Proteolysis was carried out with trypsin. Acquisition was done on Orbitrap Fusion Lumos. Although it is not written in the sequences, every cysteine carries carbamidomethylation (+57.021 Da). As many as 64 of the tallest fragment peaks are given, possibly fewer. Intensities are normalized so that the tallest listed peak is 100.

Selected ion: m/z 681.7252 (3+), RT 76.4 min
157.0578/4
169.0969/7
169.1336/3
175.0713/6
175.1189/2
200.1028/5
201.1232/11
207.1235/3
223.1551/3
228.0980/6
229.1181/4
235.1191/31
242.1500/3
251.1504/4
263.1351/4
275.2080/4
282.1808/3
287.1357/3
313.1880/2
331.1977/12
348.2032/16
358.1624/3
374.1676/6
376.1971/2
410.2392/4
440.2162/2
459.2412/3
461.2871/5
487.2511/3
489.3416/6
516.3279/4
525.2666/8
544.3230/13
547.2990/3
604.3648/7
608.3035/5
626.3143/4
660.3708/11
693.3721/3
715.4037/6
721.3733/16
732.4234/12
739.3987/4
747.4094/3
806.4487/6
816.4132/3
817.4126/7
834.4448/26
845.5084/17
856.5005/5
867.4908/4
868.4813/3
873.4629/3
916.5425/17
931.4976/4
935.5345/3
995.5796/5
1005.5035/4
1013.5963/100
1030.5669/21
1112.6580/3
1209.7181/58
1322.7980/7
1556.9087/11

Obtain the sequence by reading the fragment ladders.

Precursor neutral mass is 2042.154 Da (m/z 681.7252, charge state 3+).

Series: y; read from: C-terminus; start: water plus a proton (19.018):
y2 275.2080: +256.1902 = tentatively K + K
y4 489.3416: +214.1336 = possibly L/I + T
y5 604.3648: +115.0232 = D
y6 732.4234: +128.0586 = Q
y7 845.5084: +113.0850 = L/I
y8 916.5425: +71.0341 = A
y9 1013.5963: +97.0538 = P
y10 1112.6580: +99.0617 = V
y11 1209.7181: +97.0601 = P
y12 1322.7980: +113.0799 = L/I
y14 1556.9087: +234.1107 = possibly A + Y, or F + S, or H + P
The gap from the last y ion to the whole peptide (MH+) is 486.25, which corresponds to an unread stretch

With a proton (1.007) as the starting point, the b ladder from the N-terminus reads:
b2 175.0713: +174.0640 = tentatively S + S
b4 374.1676: +199.0963 = possibly A + Q
b5 487.2511: +113.0835 = L/I
b ion 834.4448: +347.1937 = an unread stretch
b ion 931.4976: +97.0528 = P
b ion 1030.5669: +99.0693 = V

Putting the steps together: [gap 174.0640][gap 199.0963]L[gap 234.1107]LPVPALQD[gap 214.1336][gap 256.1902]. This is not a full sequence. L is written for L/I.

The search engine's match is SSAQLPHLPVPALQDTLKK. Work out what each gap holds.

SS weighs 174.064, for the gap of 174.0640.
AQ weighs 199.096, for the gap of 199.0963.
PH weighs 234.112, for the gap of 234.1107.
TL weighs 214.132, for the gap of 214.1336.
KK weighs 256.190, for the gap of 256.1902.
Calculated mass 2042.152 Da; observed 2042.154 Da.

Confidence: very strong, 99%
Annotated peaks: y9 at 1013.60 | y11 at 1209.72 | PH internal at 235.12 | b8 at 834.44 | b10 at 1030.57 | y7 at 845.51 | y8 at 916.54 | LPH internal at 348.20 | PHLPV internal at 544.32 | y6 at 732.42 | y14 at 1556.91 | PALQD internal at 525.27 | y5 at 604.36 | y12 at 1322.80 | b8-NH3 at 817.41 | PA internal at 169.10 | y4 at 489.34 | b3-H2O at 228.10 | b2 at 175.07 | b4 at 374.17 | a8 at 806.45 | y6-NH3 at 715.40 | AQ internal at 200.10 | LPHL internal at 461.29 | y9-H2O at 995.58 | PALQDT internal at 626.31 | HL internal at 251.15 | b2-H2O at 157.06 | y2 at 275.21 | b9 at 931.50 | AQLP internal at 410.24 | y10 at 1112.66 | b5 at 487.25 | PAL internal at 282.18 | HL-CO internal at 223.16 | PH-CO internal at 207.12 | SAQ internal at 287.14 | QL internal at 242.15 | AQL internal at 313.19